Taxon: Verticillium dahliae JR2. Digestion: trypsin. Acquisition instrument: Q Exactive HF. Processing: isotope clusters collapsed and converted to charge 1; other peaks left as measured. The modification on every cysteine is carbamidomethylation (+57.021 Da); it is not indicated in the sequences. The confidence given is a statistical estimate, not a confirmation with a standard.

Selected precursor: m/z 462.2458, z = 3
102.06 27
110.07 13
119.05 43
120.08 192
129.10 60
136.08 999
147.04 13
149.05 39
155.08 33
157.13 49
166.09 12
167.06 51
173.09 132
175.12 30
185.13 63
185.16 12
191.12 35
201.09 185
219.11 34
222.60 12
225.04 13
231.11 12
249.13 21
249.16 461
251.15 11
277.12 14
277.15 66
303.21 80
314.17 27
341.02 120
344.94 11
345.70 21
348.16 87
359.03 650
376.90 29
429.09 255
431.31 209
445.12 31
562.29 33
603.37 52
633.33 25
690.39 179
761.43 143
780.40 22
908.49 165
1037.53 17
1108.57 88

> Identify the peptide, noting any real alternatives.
{"YLAEFASGDKRK": "99%"}

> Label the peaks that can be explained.
m/z 102.06: immonium E
m/z 120.08: immonium F
m/z 129.10: y1-H2O
m/z 136.08: immonium Y
m/z 157.13: LA-CO internal
m/z 173.09: AE-CO internal
m/z 185.13: LA internal
m/z 191.12: FA-CO internal
m/z 201.09: AE internal
m/z 219.11: FA internal
m/z 249.16: a2
m/z 277.15: b2
m/z 303.21: y2
m/z 314.17: LAE internal
m/z 345.70: y6 2+
m/z 348.16: AEF internal
m/z 431.31: y3
m/z 603.37: y5
m/z 690.39: y6
m/z 761.43: y7
m/z 908.49: y8
m/z 1037.53: y9
m/z 1108.57: y10

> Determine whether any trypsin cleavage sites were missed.
missed=2; after K10 and R11.

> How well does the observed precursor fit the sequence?
Calculated m/z 462.2455 implies an error of +0.7 ppm.